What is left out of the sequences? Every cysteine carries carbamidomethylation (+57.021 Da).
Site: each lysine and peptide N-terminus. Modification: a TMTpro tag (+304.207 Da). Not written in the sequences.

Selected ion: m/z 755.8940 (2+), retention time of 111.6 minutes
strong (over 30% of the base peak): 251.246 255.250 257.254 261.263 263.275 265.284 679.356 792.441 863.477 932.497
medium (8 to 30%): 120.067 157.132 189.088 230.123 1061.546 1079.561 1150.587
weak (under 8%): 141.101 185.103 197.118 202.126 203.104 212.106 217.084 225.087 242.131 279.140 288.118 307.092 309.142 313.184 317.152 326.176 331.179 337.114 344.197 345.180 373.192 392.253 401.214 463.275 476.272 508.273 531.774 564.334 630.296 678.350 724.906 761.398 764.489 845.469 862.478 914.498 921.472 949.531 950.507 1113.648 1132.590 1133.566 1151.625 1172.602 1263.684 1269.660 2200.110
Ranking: {"SATDIASEALQT": "near certain, 99%"}
Modifications: only the fixed ones; Calculated monoisotopic mass: 1509.7847 Da; Precursor mass error: -7.4 ppm; Cleavages seen: 11 of 11; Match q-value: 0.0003; Protein: UDP-glucuronosyltransferase (LOC100755423, G3IET7); Measured neutral mass: 1509.773 Da; Cleavage: one end was not made by the enzyme; Stretches of unproven order: none
Peak annotations: y1 120.067; int(ATD) 288.118; int(ALQ) 313.184; b1 392.253; b2 463.275; b3 564.334; b4 679.356; b5 792.441; b6-H2O 845.469; b6 863.477; b7-H2O 932.497; b7 950.507; b8-H2O 1061.546; b8 1079.561; b9-H2O 1132.590; b9 1150.587; b10 1263.684

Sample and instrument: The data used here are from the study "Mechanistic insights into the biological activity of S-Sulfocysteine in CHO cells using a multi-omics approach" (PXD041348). The sample material stems from Cricetulus griseus. Recorded for this sample: run type: fraction series; strain: CHO-K1 GS; material: cells; extract: tryptic peptides, high pH reversed-phase fraction; fraction: fraction 1. Digestion was done with trypsin. The instrument was timsTOF Pro.